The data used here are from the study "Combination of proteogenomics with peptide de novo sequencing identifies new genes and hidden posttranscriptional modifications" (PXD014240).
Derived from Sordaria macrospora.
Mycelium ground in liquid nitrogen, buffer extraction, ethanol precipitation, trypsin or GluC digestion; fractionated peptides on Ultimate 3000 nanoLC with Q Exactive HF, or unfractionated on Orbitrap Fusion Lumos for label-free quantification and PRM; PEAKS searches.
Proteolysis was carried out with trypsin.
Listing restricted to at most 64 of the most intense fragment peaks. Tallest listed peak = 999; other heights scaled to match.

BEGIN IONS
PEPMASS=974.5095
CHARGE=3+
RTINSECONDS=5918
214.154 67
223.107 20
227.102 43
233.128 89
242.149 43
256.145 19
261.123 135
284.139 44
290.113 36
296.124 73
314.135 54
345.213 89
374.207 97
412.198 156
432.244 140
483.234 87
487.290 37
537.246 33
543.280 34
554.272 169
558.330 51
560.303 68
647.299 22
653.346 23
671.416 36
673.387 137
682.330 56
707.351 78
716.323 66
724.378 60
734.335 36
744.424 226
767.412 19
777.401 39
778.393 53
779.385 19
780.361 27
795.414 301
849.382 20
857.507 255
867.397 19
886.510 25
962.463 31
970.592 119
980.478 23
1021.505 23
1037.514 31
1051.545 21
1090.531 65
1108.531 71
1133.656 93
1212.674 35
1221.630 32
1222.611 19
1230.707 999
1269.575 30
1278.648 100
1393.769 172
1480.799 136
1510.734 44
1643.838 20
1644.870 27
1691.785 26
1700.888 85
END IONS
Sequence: QIPWQAAPESIGYSYPYILALQSPTK
Reliability: very high, 98%
Also possible: nothing close
Calculated mass: 2920.5011 Da
Explained intensity: 88%
Backbone bonds with an ion: 18 of 25
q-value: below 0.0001
Protein: CNH domain-containing protein (SMACR_02300, A0A8S9A1D7)
Taxon: Sordaria macrospora
Fragment assignments: {"214.154": "a2", "227.102": "int PE", "233.128": "int YP-CO", "242.149": "b2", "256.145": "int PW-CO", "261.123": "int YP", "284.139": "int PW", "296.124": "int PES-H2O", "314.135": "int PES", "345.213": "y3", "374.207": "int PYI", "412.198": "int PWQ", "432.244": "y4", "483.234": "int PWQA", "487.290": "int PYIL", "543.280": "y5-NH3", "554.272": "int PWQAA", "558.330": "y10-H2O++", "560.303": "y5", "647.299": "int PESIGY", "671.416": "int PYILAL", "673.387": "y6", "707.351": "b6-NH3", "724.378": "b6", "744.424": "y7", "777.401": "b7-H2O", "778.393": "b7-NH3", "795.414": "b7", "857.507": "y8", "970.592": "y9", "1021.505": "b9", "1090.531": "b10-H2O", "1108.531": "b10", "1133.656": "y10", "1221.630": "b11", "1230.707": "y11", "1278.648": "b12", "1393.769": "y12", "1480.799": "y13", "1510.734": "b14-H2O", "1700.888": "y15"}